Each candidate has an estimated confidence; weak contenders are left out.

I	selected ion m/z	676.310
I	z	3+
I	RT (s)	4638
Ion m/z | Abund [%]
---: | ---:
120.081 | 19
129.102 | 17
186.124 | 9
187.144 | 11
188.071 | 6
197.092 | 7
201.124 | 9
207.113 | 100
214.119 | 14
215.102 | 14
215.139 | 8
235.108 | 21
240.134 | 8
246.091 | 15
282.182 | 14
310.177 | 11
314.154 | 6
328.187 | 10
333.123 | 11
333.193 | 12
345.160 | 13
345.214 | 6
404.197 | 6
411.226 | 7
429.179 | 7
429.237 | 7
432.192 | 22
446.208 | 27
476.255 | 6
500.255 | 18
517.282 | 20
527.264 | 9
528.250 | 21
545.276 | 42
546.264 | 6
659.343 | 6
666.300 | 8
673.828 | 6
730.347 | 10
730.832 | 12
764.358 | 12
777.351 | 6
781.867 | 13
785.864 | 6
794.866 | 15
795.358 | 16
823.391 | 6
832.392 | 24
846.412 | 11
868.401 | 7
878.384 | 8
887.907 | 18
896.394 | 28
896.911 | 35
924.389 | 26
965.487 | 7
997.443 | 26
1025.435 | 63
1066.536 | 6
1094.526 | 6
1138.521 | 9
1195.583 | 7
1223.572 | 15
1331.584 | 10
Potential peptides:
1) SFETTDDSLREHFEKW 90%
Modifications: none
Formula: C90H127N23O31
Monoisotopic mass: 2025.9068 Da
Intensity explained: 26%
Organism: Homo sapiens
Measured neutral mass: 2025.908 Da
Peak annotations:
120.08	immonium F
207.11	a_2+
235.11	b_2+
333.19	y_2+
673.83	y_10++
781.87	y_12++
823.39	y_13-H2O++
832.39	y_13++
887.91	y_14-H2O++
896.91	y_14++

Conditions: Sampled organism(s): Homo sapiens. Protease for the digest: chymotrypsin. Mass spectrometer Orbitrap Eclipse, fragmentation HCD.